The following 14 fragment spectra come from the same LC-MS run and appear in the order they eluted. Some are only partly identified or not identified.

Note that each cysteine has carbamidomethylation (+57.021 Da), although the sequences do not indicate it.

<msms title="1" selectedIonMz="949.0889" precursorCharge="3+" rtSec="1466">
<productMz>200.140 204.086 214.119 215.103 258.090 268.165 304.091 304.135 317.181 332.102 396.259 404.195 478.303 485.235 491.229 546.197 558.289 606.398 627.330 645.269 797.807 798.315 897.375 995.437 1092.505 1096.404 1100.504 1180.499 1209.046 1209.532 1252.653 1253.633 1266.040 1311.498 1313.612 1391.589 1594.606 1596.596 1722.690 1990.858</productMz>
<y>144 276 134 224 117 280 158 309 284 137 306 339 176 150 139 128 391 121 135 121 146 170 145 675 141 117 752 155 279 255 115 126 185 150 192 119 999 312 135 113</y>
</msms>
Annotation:
200.14	internal AK
214.12	internal VN
215.10	b2
258.09	internal CP
268.17	internal PVA
332.10	internal NGC
396.26	internal PVAK
404.20	y3
478.30	internal PLPVA
485.24	b5
491.23	y4
606.40	internal PLPVAK
645.27	b6
797.81	y14++
798.32	y14++ isotope
897.38	y16++
995.44	y18++
1096.40	y9
1100.50	y20++
1180.50	y21++
1209.05	y22++
1266.04	y23++
1311.50	y11
1594.61	y14
1722.69	y15
Candidate sequences:
  VDVNGCPLPVAKPADNTDECSNSPCK selected as M+1 - very strong
Calculated mass: 2843.2524 Da
Bonds covered: 13 of 25
Protein match: Sushi, von Willebrand factor type A, EGF and pentraxin domain-containing protein 1-like (PMEA_00032933, A0AAU9W4M3)
Order not fixed by the main ion series: V1-D2, P7-L8, P9-V10, P13-D15, N16-T17, D18-N22, P24-K26

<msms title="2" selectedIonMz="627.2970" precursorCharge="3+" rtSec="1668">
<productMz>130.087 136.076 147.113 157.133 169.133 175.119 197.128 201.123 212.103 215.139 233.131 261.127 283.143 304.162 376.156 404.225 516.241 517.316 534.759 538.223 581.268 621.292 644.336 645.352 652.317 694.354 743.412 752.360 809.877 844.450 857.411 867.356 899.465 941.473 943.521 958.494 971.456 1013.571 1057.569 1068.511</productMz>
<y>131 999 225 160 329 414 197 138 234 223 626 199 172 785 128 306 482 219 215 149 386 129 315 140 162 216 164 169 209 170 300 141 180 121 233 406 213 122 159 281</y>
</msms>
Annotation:
175.12	y1
197.13	b2-CH4SO
201.12	internal TV
233.13	a2
261.13	b2
304.16	y2
376.16	b3
516.24	y4
644.34	y5
652.32	y11++
743.41	y6
752.36	y13++
809.88	y14++
844.45	y7
857.41	y15-H2O++
941.47	y8-NH3
958.49	y8
1057.57	y9
Candidate sequences:
  M(ox)LDAEDMVNTVKPDER selected as M+1 - strong
Calculated mass: 1877.8499 Da
Bonds covered: 11 of 15
Order not fixed by the main ion series: M1-L2, A4-E5, D6-M7, P13-D14

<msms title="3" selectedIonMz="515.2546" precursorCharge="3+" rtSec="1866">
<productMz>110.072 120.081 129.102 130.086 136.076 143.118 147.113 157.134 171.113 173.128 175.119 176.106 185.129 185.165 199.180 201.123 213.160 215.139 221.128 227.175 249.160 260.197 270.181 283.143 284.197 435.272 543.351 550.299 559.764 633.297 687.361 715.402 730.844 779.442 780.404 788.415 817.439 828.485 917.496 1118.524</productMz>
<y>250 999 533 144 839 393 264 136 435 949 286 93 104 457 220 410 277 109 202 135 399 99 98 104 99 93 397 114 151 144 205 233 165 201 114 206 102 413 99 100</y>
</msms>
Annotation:
110.07	H immonium
120.08	F immonium
136.08	Y immonium
175.12	y1
249.16	a2
435.27	y3
550.30	y4
559.76	y9++
633.30	y10++
687.36	y5
1118.52	y9
Candidate sequences:
  LYFSDQTHDFIR selected as M+2 - strong
Calculated mass: 1540.7310 Da
Bonds covered: 6 of 11
Order not fixed by the main ion series: L1-Y2, S4-T7, F10-I11

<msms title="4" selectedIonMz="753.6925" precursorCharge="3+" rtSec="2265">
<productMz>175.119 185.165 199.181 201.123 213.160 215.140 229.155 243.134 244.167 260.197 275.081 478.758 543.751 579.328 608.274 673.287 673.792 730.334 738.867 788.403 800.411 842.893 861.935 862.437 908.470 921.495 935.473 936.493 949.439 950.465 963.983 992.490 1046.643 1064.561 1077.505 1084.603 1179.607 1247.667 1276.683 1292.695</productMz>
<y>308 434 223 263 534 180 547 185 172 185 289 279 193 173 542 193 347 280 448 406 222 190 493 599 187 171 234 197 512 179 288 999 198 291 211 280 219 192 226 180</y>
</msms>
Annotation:
175.12	y1
275.08	b2
478.76	y8++
738.87	y12++
788.40	y13++
800.41	y7
861.94	y14++
862.44	y14++ isotope
935.47	y15++
963.98	y16++
992.49	y17++
Candidate sequences:
  NCGGFFVYELDRPPACSLR selected as M+1 - very strong
Calculated mass: 2257.0408 Da
Bonds covered: 9 of 18
Order not fixed by the main ion series: N1-C2, Y8-D11, P13-L18

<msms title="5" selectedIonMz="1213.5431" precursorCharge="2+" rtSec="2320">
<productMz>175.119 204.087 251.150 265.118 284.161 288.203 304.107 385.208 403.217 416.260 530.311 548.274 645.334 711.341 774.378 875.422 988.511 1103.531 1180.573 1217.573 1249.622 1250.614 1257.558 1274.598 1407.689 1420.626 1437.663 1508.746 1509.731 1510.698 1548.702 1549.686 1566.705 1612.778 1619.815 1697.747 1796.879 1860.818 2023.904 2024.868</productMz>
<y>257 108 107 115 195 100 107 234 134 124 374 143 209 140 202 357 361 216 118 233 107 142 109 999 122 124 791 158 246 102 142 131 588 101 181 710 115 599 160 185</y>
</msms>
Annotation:
175.12	y1
416.26	y3
1549.69	y12
Candidate sequences:
  GKTDNEVMSFCQSFM(ox)TELQR selected as M+2 - very weak
  GKTDNEVM(ox)SFCQSFMTELQR selected as M+2 - very weak

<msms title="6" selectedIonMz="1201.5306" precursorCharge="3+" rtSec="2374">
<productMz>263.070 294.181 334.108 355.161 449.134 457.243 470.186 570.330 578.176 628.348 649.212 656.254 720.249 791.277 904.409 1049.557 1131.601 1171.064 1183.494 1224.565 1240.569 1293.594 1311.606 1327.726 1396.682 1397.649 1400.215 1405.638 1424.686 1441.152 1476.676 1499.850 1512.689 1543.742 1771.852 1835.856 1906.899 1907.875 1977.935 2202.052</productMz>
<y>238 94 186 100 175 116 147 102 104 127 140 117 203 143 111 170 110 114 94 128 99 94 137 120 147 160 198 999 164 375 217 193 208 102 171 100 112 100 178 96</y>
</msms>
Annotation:
263.07	b2
294.18	y2
334.11	b3
355.16	internal PEQ
449.13	b4
457.24	y3
470.19	internal PEQD
570.33	y4
578.18	b5
649.21	b6
656.25	b7-CH4SO
720.25	b7
791.28	b8
1171.06	y19++
1240.57	y10
1396.68	y11
1405.64	y23++
1441.15	y24++
1476.68	y25++
1543.74	y12
1835.86	y14
1906.90	y15
1977.94	y16
Candidate sequences:
  DM(ox)ADEAAAPEQDTYVAAYEFRPEEEGELYFK selected as M+2 - very strong
Calculated mass: 3599.5562 Da
Bonds covered: 17 of 30
Order not fixed by the main ion series: D1-M2, P9-D12, T13-V15, Y18-E19, P22-E27, F30-K31

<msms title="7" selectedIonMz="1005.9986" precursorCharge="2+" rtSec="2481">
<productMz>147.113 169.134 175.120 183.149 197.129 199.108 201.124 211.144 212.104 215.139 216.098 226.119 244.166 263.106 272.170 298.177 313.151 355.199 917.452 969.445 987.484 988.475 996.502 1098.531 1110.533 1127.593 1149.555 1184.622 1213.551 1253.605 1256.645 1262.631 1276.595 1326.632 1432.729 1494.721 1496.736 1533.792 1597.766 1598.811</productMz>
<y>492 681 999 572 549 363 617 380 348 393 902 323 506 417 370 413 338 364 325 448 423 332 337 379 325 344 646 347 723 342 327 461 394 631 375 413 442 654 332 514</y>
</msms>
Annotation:
175.12	y1
216.10	b2
298.18	internal PVT
313.15	b3
355.20	internal PVTG
917.45	y8-H2O
996.50	prec-NH3++
1098.53	y9
1149.56	y10-CH4SO
1213.55	y10
1262.63	y11-CH4SO
1326.63	y11
1496.74	y13
1533.79	y14-CH4SO
1597.77	y14
1598.81	b15-CH4SO
Candidate sequences:
  TNPVTGLIDYEM(ox)LAQTAR selected as M+2 - strong
Calculated mass: 2007.9935 Da
Bonds covered: 8 of 17
Order not fixed by the main ion series: T1-N2, G6-L7, Y10-A17

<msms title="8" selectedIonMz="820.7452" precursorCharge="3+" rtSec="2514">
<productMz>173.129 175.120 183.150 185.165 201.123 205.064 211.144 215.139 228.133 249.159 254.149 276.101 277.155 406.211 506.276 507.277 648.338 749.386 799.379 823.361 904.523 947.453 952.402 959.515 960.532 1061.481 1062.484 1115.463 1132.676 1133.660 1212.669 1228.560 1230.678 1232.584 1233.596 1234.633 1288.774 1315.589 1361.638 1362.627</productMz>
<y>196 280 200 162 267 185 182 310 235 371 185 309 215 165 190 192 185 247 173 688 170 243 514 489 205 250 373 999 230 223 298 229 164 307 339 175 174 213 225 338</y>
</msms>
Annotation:
406.21	y3
648.34	b6
749.39	b7
823.36	y7
952.40	y8
959.52	b9
1115.46	y9
1212.67	b12-H2O
1228.56	y10
1230.68	b12
1315.59	y11
Candidate sequences:
  ADKYGITPLLASIYESNTDCVK selected as M+2 - strong
Calculated mass: 2457.2097 Da
Bonds covered: 9 of 21
Order not fixed by the main ion series: A1-I6, P8-L9, L10-A11, S16-D19, C20-K22

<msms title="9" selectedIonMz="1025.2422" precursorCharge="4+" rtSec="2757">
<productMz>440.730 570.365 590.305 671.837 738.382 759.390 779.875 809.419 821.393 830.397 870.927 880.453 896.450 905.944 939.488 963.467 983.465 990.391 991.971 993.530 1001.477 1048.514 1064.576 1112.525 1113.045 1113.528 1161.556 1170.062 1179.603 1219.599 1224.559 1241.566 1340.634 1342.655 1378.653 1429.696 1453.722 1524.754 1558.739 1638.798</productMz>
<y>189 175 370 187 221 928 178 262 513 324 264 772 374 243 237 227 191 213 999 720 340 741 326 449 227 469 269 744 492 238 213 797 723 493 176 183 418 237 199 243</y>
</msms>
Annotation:
440.73	b8++
590.31	b11++
671.84	b12++
738.38	b6
759.39	y7
779.88	b14++
809.42	b7
821.39	b15-H2O++
830.40	b15++
870.93	b16-H2O++
880.45	b8
896.45	y8
905.94	y17++
963.47	y18++
983.47	y19-NH3++
991.97	y19++
993.53	b9
1001.48	b18++
1048.51	y20++
1064.58	b10
1112.53	y10
1113.05	y21++
1113.53	b31+++
1170.06	y22++
1179.60	b11
1219.60	y23++
1241.57	y11
1340.63	y12
1342.66	b12
1429.70	b13
1453.72	y13
1524.75	y14
1558.74	b14
1638.80	y15
Candidate sequences:
  KHETLEAAIADYSETVNELGDTANALVESEHPESEAVK selected as M+1 - very strong
Calculated mass: 4095.9397 Da
Bonds covered: 24 of 37
Order not fixed by the main ion series: K1-E6, T22-A23, S29-E30, P32-K38

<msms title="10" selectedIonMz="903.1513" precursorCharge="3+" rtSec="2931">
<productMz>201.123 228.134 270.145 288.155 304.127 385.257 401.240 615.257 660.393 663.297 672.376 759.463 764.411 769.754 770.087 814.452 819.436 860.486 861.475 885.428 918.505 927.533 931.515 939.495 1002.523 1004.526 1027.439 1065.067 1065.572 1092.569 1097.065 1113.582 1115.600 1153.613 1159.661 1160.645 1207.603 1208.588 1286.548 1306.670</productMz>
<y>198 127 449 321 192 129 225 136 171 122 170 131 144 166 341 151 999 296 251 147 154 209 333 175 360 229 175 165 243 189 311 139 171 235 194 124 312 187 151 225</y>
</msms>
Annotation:
270.15	b3-H2O
288.16	b3
401.24	b4
660.39	y5
759.46	y6
939.50	y16++
1065.07	y19-CH4SO++
1065.57	y19-CH4SO++ isotope
1097.07	y19++
1153.61	y20++
1159.66	y10
Candidate sequences:
  SSLLLSVEEVTNM(ox)KDLATVMILQR selected as M+1 - strong
Calculated mass: 2705.4343 Da
Bonds covered: 7 of 23
Order not fixed by the main ion series: S1-L3, S6-E8, E9-K14, D15-T18, M20-R24

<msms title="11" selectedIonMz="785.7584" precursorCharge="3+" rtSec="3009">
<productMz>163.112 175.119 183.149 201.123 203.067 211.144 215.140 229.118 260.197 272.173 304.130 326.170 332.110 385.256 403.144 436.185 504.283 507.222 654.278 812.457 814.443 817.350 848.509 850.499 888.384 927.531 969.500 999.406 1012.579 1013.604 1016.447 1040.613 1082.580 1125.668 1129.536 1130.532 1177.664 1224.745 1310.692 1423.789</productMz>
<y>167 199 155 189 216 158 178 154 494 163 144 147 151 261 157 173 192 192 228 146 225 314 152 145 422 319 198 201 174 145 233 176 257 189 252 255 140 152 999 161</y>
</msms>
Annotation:
326.17	internal PEV
436.19	y3
507.22	y4
817.35	y6
850.50	b15++
888.38	y7
999.41	y8-NH3
1012.58	b9
1016.45	y8
1125.67	b10
1129.54	y9
1130.53	y9 isotope
1224.75	b11
Candidate sequences:
  LKQLGFPEVLVIQAYFACEK selected as M+2 - strong
Calculated mass: 2352.2552 Da
Bonds covered: 9 of 19
Order not fixed by the main ion series: L1-V9, C18-K20

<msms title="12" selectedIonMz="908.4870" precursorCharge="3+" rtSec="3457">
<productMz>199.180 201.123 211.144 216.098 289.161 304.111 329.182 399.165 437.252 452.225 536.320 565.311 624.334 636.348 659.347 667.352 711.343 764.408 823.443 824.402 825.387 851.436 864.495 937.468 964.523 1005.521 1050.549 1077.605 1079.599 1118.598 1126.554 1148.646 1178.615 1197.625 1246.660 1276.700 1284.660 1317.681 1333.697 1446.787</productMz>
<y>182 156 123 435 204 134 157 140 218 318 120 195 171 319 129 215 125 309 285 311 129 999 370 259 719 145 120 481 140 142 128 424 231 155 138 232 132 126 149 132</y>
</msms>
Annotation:
201.12	internal LS
211.14	internal LP
216.10	b2
289.16	y3
329.18	b3
399.17	internal PWD
437.25	internal PPNK
452.23	y4
536.32	internal PPNKV
565.31	y5
636.35	y6
667.35	b12++
711.34	internal PWDALQ
764.41	y7
823.44	b15++
851.44	y8
864.50	b8
964.52	y9
1077.61	y10
1079.60	b20++
1148.65	y11
1276.70	y12
1333.70	b12
1446.79	b13
Candidate sequences:
  TNLPPNKVPWDALQALLSQAIYGGR selected as M+1 - strong
Calculated mass: 2721.4602 Da
Bonds covered: 14 of 24
Order not fixed by the main ion series: T1-N2, P4-V8, P9-A12, G23-R25

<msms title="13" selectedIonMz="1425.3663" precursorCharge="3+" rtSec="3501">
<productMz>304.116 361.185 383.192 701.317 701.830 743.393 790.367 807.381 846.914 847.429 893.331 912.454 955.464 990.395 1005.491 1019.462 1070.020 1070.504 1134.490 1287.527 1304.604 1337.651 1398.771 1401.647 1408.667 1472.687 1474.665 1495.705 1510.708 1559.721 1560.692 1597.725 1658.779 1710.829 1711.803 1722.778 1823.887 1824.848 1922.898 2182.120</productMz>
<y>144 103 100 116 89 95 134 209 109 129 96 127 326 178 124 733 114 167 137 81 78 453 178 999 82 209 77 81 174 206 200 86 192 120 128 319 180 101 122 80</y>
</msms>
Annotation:
361.19	y3
383.19	internal PGLD
701.32	y12++
790.37	y6-NH3
807.38	y6
846.91	b15-H2O++
912.45	b16++
955.46	y8-CH4SO
1005.49	b18++
1019.46	y8
1070.02	b19++
1134.49	y9
1304.60	y11
1337.65	y12-CH4SO
1401.65	y12
1472.69	y13
1510.71	b13
1559.72	y14
1597.73	b14
1658.78	y15-CH4SO
1710.83	b15
1722.78	y15
1823.89	b16
1922.90	y17
Candidate sequences:
  VLYDYDAADKNELSLLADEVITVYSAPGLDPDWM(ox)IGER selected as M+1 - strong
Calculated mass: 4272.0460 Da
Bonds covered: 16 of 37
Order not fixed by the main ion series: V1-L13, A17-D18, V20-I21, T22-V23, G28-L29, P31-D32, W33-I35, G36-R38

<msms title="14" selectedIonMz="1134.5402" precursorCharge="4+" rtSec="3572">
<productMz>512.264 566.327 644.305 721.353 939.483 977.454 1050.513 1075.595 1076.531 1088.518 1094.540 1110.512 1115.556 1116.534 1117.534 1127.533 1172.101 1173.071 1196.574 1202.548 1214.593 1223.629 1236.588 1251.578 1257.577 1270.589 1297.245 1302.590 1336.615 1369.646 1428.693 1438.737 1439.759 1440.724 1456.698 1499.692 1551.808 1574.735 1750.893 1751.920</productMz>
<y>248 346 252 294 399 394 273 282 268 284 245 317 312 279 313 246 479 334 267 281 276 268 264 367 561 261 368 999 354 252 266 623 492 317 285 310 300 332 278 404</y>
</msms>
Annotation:
1110.51	y9
1172.10	y19++
1257.58	y10
1302.59	y33+++
1369.65	b14-H2O
1499.69	y12
Candidate sequences:
  LTVVDTPGFGDAVDNTDCWKPIIEYIDNKFEEYLNAESR selected as M+1 - very weak
  LTVVDTPGFGDAVDN(deam)TDCWKPIIEYIDNKFEEYLNAESR - very weak

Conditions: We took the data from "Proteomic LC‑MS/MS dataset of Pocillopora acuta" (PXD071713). The sample was taken from Pocillopora acuta. Recorded for this sample: material: whole larvae (pool of 10); time: stage 4 settler. Digestion enzyme: trypsin. MS2 spectra: HCD, acquired on Q Exactive HF.